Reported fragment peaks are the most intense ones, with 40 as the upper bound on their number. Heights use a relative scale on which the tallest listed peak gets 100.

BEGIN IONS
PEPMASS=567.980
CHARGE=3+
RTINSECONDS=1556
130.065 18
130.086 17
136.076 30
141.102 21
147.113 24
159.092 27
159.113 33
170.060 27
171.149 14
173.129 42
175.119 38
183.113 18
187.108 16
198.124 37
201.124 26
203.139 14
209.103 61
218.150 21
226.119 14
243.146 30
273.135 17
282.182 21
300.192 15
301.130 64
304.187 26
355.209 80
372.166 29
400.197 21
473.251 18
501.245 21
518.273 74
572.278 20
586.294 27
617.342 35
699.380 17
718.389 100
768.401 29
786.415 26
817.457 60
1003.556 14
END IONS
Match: [+57.0215]-GKGQGTLSVVTVYHAK
Match confidence: 0.60
Close rivals: GK[+57.0215]GQGTLSVVTVYHAK 0.10
The fragments leave the site open.
Precursor neutral mass: 1700.918 Da
What each peak is (best match): 718.39 y6, 355.21 y3, 518.27 y4, 301.13 int. YH, 209.10 int. HA, 817.46 y7, 617.34 y5, 159.11 int. SV-CO, 243.15 b2, 136.08 imm Y, 372.17 int. YHA, 768.40 b8-H2O, 586.29 b6, 201.12 y2-NH3, 786.42 b8, 147.11 y1, 400.20 int. VYH, 218.15 y2, 282.18 int. LSV-H2O, 501.25 y4-NH3, 273.14 int. YH-CO, 130.09 y1-NH3, 699.38 b7, 187.11 int. SV, 300.19 int. LSV, 226.12 b2-NH3, 1003.56 y9

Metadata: Sample organism: Equus caballus. Sample details: material: synovial fluid; health: healthy; collection: post mortem, abattoir; extract: ProteoMiner low-abundance protein enrichment, on-bead tryptic digest. Digest: trypsin. Analysis was carried out on Q Exactive.